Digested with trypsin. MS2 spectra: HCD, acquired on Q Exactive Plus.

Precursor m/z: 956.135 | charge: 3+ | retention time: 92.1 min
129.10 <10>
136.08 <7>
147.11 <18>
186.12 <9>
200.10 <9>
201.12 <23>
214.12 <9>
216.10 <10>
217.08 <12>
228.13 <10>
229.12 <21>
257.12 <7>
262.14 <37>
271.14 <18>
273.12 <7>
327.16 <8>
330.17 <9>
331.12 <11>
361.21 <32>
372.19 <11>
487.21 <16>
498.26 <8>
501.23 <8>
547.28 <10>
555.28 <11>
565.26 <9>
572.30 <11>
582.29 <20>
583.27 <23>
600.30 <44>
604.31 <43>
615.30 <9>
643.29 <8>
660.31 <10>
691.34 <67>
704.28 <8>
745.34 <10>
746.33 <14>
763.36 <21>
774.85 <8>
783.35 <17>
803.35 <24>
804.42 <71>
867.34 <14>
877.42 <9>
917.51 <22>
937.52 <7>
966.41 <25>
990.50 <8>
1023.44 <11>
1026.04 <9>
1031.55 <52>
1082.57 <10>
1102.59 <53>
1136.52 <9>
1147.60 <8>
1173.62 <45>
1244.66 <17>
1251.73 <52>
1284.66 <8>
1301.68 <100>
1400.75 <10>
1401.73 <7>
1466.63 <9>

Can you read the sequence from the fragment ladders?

Precursor neutral mass is 2865.383 Da (m/z 956.135, charge state 3+).

In the y series, reading runs from the C-terminus and begins at water plus a proton (19.018):
y1 147.11: +128.09 = K
y2 262.14: +115.03 = D
y3 361.21: +99.07 = V
y4 547.28: +186.07 = W
y5 604.31: +57.03 = G
y6 691.34: +87.03 = S
y7 804.42: +113.08 = L/I
y8 917.51: +113.09 = L/I
y9 1031.55: +114.04 = N
y10 1102.59: +71.04 = A
y11 1173.62: +71.03 = A
y12 1244.66: +71.04 = A
y13 1301.68: +57.02 = G
y14 1400.75: +99.07 = V
What remains between the final y ion and the whole peptide (MH+)? 1465.64 = unidentified residues

b ions: N-terminus first, starting mass one proton (1.007):
b2 229.12: +228.11 = a gap that may be D + L/I, or E + V, or M + P (this step gives no order)
b3 330.17: +101.05 = T
b5 501.23: +171.06 = a gap that may be G + N (this step gives no order)
b6 600.30: +99.07 = V
b7 763.36: +163.06 = Y
b ion 1136.52: +373.16 = unidentified residues
b ion 1466.63: +330.11 = unidentified residues

Putting the steps together: [228.11]T[171.06]VY[373.16][330.11]VGAAANLLSGWVDK. This is not a full sequence. L stands for leucine or isoleucine, which have the same mass.

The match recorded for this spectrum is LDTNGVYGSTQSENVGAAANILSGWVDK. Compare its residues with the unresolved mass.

Gap 228.11 -> LD (228.111)
Gap 171.06 -> NG (171.064)
Gap 373.16 -> GSTQ (373.160)
Gap 330.11 -> SEN (330.118)
Calculated mass 2865.378 Da; observed 2865.383 Da.

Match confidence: 99%
Peak identities: y1 +K at 147.11 | y2 +D at 262.14 | y3 +V at 361.21 | y4 +W at 547.28 | y5 +G at 604.31 | y6 +S at 691.34 | y7 +L at 804.42 | y8 +I at 917.51 | y9 +N at 1031.55 | y10 +A at 1102.59 | y11 +A at 1173.62 | y12 +A at 1244.66 | y13 +G at 1301.68 | y14 +V at 1400.75 | b2 +LD at 229.12 | b3 +T at 330.17 | b5 +NG at 501.23 | b6 +V at 600.30 | b7 +Y at 763.36 | b11 at 1136.52 | b14 +SEN at 1466.63 | y1-H2O at 129.10 | y13-NH3 at 1284.66 | b6-H2O at 582.29 | b6-NH3 at 583.27 | b7-H2O at 745.34 | b7-NH3 at 746.33 | b8-NH3 at 803.35 | a2 at 201.12 | a6 at 572.30 | internal-NV-CO at 186.12 | internal-GAA at 200.10 | internal-NV at 214.12 | internal-TN at 216.10 | internal-DT at 217.08 | internal-NI at 228.13 | internal-AAN at 257.12 | internal-NGV at 271.14 | internal-TNG at 273.12 | internal-DTN at 331.12 | internal-TNGV at 372.19 | immonium Y at 136.08